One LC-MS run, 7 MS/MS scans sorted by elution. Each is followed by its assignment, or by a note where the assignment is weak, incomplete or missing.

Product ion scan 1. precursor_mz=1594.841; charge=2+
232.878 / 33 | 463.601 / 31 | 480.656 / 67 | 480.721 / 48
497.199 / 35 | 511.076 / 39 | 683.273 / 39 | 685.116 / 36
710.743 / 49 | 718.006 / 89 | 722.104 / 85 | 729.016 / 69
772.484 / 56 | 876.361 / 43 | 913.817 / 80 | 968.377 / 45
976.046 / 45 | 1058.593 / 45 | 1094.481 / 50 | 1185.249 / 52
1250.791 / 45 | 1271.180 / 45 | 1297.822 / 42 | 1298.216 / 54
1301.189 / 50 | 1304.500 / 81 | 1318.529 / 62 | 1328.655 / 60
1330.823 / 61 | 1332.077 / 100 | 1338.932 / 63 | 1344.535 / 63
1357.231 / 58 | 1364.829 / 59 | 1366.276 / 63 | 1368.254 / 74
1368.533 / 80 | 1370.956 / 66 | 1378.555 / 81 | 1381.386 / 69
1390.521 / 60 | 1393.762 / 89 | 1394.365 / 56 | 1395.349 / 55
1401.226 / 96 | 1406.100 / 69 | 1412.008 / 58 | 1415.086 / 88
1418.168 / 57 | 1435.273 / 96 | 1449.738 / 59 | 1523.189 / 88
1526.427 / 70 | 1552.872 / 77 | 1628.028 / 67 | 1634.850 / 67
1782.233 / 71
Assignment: VVIDETSGNVRVVEHEALSDETLRLLHR via the M+2 peak
ID confidence: 35%
Lower-ranked matches: VVIDETSGN(deam)VRVVEHEALSDETLRLLHR via the M+1 peak 25%
The 1 Da shift has two readings: isotope or deamidation.
Annotated peaks (first sequence): 1552.87 (y13), 1634.85 (b15)

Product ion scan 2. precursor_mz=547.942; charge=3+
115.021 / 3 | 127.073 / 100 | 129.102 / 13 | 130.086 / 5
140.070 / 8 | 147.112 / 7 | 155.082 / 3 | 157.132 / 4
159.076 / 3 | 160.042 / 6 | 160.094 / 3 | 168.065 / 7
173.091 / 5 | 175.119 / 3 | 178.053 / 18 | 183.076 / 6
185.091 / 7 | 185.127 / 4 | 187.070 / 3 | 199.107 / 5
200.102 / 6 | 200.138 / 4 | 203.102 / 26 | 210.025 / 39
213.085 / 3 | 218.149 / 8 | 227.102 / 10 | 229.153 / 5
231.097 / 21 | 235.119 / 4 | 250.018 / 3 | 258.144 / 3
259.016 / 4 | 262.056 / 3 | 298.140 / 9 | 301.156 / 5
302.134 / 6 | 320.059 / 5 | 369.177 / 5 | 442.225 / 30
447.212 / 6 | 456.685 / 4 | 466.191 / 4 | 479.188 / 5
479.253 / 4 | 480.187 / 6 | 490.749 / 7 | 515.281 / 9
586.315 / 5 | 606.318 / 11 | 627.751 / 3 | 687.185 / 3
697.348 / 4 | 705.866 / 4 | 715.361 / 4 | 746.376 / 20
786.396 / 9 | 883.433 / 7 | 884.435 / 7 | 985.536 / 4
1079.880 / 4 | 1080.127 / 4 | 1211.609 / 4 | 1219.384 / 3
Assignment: TEAQPEAKAEAPAEAK via the M+1 peak
ID confidence: 99%
Backbone bonds with an ion: 10 of 15
Protein: Transcription termination factor Rho (rho, I7G6F1)
Stretches of unproven order: T1-E2, P5-E6, A7-K8, P12-E14
Annotated peaks: 129.10 (y1-H2O), 130.09 (y1-NH3), 147.11 (y1), 200.14 (y2-H2O), 203.10 (a2), 213.09 (b2-H2O), 218.15 (y2), 231.10 (b2), 258.14 (y5++), 298.14 (internal-PEA), 302.13 (b3), 369.18 (internal-AEAP), 515.28 (y5), 586.32 (y6), 606.32 (y12++), 697.35 (y7-H2O), 705.87 (y14++), 715.36 (y7), 786.40 (y8), 985.54 (y10)

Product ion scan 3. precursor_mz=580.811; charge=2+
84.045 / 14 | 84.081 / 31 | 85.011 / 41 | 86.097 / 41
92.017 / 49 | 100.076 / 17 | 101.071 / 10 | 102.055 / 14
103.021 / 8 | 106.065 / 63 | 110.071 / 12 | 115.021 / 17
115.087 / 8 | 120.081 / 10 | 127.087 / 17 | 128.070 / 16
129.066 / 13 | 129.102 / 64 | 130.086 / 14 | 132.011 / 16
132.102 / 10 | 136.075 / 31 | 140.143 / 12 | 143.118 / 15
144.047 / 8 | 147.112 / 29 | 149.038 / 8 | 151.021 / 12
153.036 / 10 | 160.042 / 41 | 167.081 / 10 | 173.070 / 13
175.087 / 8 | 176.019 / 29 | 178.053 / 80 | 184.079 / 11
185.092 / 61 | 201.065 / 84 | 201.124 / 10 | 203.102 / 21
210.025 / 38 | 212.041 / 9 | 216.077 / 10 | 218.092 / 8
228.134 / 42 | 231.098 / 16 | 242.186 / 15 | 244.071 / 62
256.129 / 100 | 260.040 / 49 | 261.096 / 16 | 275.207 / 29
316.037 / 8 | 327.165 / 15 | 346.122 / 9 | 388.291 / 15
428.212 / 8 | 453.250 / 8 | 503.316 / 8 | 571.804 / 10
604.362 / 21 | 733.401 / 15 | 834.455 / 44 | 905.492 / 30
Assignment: (fo)-VGAATETDLKK
ID confidence: 85%
Backbone bonds with an ion: 10 of 10
Protein: Chaperonin GroEL 1 (groEL1, A0QSS4)
Stretches of unproven order: none
Annotated peaks: 84.05 (E-H2O immonium), 84.08 (K-NH3 immonium), 86.10 (L/I immonium), 100.08 (a1), 102.06 (E immonium), 128.07 (b1), 129.10 (y1-H2O), 130.09 (y1-NH3), 147.11 (y1), 167.08 (b2-H2O), 185.09 (b2), 228.13 (a3), 256.13 (b3), 275.21 (y2), 327.17 (b4), 346.12 (internal-ETD), 388.29 (y3), 428.21 (b5), 453.25 (y8++), 503.32 (y4), 571.80 (precursor-H2O++), 604.36 (y5), 733.40 (y6), 834.46 (y7), 905.49 (y8)

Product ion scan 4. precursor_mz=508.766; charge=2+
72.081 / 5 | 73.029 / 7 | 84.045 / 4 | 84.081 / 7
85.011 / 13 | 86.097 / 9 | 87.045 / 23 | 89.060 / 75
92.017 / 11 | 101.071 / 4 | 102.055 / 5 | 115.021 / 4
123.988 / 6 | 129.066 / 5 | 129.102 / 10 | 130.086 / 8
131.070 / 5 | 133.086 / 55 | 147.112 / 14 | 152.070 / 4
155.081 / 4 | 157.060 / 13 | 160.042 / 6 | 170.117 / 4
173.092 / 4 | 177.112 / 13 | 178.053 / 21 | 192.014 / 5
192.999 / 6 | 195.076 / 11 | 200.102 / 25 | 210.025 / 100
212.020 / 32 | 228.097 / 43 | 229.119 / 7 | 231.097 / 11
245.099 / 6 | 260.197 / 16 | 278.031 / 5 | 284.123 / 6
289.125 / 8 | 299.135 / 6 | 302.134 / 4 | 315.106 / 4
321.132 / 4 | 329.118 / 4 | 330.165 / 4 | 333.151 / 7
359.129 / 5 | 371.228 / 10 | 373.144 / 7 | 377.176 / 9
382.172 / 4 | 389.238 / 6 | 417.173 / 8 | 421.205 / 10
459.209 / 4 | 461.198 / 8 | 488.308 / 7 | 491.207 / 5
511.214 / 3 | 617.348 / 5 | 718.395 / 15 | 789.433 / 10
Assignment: (fo)-AGAATEVELK
ID confidence: 85%
Backbone bonds with an ion: 8 of 9
Protein: Chaperonin GroEL 2 (groEL2, A0QQU5)
Stretches of unproven order: A1-G2
Annotated peaks: 72.08 (V immonium), 84.05 (E-H2O immonium), 84.08 (K-NH3 immonium), 86.10 (L/I immonium), 102.06 (E immonium), 129.07 (a2), 129.10 (y1-H2O), 130.09 (y1-NH3), 147.11 (y1), 157.06 (b2), 200.10 (a3), 228.10 (b3), 260.20 (y2), 284.12 (internal-ATE-H2O), 299.14 (b4), 302.13 (internal-ATE), 330.17 (internal-TEV), 371.23 (y3-H2O), 382.17 (b5-H2O), 389.24 (y3), 459.21 (internal-TEVE), 488.31 (y4), 511.21 (b6-H2O), 617.35 (y5), 718.40 (y6), 789.43 (y7)

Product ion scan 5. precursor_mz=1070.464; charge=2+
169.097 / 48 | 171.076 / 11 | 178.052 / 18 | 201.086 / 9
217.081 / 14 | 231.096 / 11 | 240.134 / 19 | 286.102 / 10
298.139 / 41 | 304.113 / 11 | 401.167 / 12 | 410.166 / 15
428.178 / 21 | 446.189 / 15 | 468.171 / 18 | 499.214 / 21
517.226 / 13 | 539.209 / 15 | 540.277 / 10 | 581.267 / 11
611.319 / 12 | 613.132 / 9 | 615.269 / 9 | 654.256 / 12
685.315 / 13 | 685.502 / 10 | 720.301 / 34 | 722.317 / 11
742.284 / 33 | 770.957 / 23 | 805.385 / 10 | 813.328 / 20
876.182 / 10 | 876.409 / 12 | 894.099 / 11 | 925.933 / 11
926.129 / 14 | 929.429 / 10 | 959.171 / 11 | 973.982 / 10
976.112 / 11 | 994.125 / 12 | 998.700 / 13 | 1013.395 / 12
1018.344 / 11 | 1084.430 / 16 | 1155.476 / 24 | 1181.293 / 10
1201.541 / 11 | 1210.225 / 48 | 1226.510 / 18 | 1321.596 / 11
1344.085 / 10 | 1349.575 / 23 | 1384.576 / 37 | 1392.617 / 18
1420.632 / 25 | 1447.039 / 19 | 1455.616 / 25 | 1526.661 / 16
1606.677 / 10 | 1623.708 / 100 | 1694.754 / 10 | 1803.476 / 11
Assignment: AATSDAPAAGTAAAAEAPAESTES + a sodium ion in place of a proton (+21.982 Da) (site open)
ID confidence: 40%
Annotated peaks: 217.08 (y2-H2O), 240.13 (internal-APA), 286.10 (internal-TSD-H2O), 298.14 (internal-PAE), 304.11 (internal-TSD), 428.18 (b5-H2O), 446.19 (b5), 499.21 (b6-H2O), 517.23 (b6), 685.32 (b8), 720.30 (y7), 1013.40 (y10), 1084.43 (y11), 1155.48 (y12), 1226.51 (y13), 1321.60 (a16), 1349.58 (b16), 1384.58 (y15), 1420.63 (b17), 1455.62 (y16), 1526.66 (y17), 1623.71 (y18), 1694.75 (y19)

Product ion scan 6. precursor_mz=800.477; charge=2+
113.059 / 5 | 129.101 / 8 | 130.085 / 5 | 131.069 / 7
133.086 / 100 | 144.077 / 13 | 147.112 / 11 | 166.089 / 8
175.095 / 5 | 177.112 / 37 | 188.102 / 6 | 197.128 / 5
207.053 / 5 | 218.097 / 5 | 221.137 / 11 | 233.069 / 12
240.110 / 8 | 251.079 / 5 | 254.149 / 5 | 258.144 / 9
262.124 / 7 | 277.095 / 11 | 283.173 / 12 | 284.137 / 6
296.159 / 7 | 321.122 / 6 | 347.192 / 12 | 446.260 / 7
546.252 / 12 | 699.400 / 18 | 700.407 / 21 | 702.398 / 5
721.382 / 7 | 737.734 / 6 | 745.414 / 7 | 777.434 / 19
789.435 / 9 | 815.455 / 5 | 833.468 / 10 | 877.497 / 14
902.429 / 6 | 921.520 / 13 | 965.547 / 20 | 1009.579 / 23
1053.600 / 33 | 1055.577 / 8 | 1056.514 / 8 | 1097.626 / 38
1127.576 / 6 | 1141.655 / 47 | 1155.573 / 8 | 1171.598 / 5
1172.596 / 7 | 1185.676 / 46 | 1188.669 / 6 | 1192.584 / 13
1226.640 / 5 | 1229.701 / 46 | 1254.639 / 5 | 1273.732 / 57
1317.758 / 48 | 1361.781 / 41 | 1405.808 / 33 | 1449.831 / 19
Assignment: LAGASRIVAVDVVAEK via the M+2 peak
ID confidence: 35%
Annotated peaks: 129.10 (y1-H2O), 130.09 (y1-NH3), 147.11 (y1), 258.14 (y2-H2O), 347.19 (y3), 446.26 (y4), 1053.60 (b11)

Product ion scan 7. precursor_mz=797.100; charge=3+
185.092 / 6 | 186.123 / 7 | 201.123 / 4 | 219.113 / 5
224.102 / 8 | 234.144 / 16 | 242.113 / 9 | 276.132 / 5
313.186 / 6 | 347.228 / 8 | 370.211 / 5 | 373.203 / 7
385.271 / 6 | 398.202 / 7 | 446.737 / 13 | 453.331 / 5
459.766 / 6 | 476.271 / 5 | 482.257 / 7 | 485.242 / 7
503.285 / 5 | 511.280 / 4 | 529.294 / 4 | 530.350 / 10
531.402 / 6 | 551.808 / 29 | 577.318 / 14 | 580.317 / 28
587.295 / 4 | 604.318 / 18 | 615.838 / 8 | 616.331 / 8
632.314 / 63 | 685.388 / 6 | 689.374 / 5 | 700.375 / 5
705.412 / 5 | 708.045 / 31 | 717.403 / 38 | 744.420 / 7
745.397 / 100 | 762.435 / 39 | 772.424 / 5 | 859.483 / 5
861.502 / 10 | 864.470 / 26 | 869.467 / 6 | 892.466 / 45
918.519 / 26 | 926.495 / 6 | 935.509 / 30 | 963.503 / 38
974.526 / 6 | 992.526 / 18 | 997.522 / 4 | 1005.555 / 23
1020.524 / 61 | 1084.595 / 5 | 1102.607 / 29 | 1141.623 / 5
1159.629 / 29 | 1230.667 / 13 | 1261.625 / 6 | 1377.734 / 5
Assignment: unknown

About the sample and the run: The sample material stems from Mycolicibacterium smegmatis MC2 155. Anti-FLAG co-IP, SDS-PAGE, in-gel DTT/iodoacetamide and trypsin digestion, C18 desalting; Ultimate 3000 nano-LC, 150-min gradient, Q Exactive Orbitrap, data-dependent top10 HCD. The sample: strain: MC2155; treatment: anti-FLAG co-immunoprecipitation. The protease used was trypsin. Instrument for these spectra: Q Exactive.